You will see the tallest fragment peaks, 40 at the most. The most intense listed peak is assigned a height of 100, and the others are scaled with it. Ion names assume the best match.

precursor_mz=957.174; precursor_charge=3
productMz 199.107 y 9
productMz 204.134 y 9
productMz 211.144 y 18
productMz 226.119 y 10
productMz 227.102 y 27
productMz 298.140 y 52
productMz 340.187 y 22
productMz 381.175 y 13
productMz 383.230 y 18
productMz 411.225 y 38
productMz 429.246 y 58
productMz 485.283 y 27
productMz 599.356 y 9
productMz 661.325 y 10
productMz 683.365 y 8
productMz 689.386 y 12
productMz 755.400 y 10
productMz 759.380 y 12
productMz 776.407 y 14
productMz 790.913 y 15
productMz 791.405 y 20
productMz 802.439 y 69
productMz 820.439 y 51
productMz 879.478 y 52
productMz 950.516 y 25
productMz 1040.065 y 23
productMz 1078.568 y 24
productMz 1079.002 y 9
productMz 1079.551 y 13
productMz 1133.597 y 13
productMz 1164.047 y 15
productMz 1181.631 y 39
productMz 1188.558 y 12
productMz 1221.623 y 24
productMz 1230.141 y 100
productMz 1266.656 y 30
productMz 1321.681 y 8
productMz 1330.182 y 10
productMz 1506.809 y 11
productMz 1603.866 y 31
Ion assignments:
  199.107 int(PE-CO)
  211.144 b2
  227.102 int(PE)
  298.140 int(PEA)
  340.187 b3
  381.175 int(PPGE)
  383.230 a4
  411.225 b4
  683.365 y6
  791.405 b8
  802.439 y15²⁺
  879.478 y8
  950.516 y9
  1040.065 y19²⁺
  1078.568 y10
  1181.631 y22²⁺
  1221.623 y23-NH3²⁺
  1230.141 y23²⁺
  1266.656 b12
  1321.681 y25-NH3²⁺
  1330.182 y25²⁺
  1506.809 y14
  1603.866 y15
Best candidate: IPEAPPGEPLQHPPFAIQAPVGISNHR
Assignment confidence: 90%
Modified residues: none | Molecular formula: C131H201N37O36 | Calculated mass: 2868.5035 Da | Bond coverage: 11 of 26 | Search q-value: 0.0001 | Protein's organism: Mus musculus | Precursor neutral mass: 2868.500 Da

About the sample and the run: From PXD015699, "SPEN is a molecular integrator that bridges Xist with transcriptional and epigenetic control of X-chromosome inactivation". Species sampled: Mus musculus. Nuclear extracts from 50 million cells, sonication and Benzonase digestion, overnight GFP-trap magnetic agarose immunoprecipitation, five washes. Sample conditions: material: nuclear extract; extract: GFP-trap immunoprecipitate. The proteins underwent trypsin digestion. MS2 spectra: HCD, acquired on Q Exactive HF-X.